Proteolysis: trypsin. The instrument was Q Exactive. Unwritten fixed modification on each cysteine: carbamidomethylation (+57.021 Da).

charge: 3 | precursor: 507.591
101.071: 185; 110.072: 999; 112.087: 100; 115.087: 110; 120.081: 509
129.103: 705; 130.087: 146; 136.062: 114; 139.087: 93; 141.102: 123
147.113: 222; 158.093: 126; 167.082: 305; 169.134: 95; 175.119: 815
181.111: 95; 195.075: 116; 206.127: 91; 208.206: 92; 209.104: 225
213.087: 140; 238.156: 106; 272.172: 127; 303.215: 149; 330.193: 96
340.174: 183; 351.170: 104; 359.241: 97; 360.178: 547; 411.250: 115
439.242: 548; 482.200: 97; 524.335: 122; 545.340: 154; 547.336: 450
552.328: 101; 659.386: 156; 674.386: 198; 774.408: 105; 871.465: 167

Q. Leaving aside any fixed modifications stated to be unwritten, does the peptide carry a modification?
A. The answer is yes: phosphorylation on S3.

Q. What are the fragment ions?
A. y1 +R at 175.119, y2 +K at 303.215, y5 +LNE at 659.386, y5++ at 330.193, y6 +D at 774.408, y7 +P at 871.465, y1-NH3 at 158.093, b3-H3PO4 at 340.174, b4-H3PO4 at 439.242, b5-H3PO4 at 552.328, R-NH3 immonium at 112.087

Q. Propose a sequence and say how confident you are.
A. RNS(ph)VIPDLNEKR, 98%

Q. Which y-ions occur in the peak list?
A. y1, y2, y5, y6 and y7.

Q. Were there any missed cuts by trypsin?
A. 2, located after R1 and K11.

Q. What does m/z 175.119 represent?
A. The ion observed at m/z 175.119 is y1. It represents the last residue (R), charge 1+.

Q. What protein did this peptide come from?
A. Acetyl-CoA carboxylase (NCU08535, Q7SBL5), residues 1213 to 1224.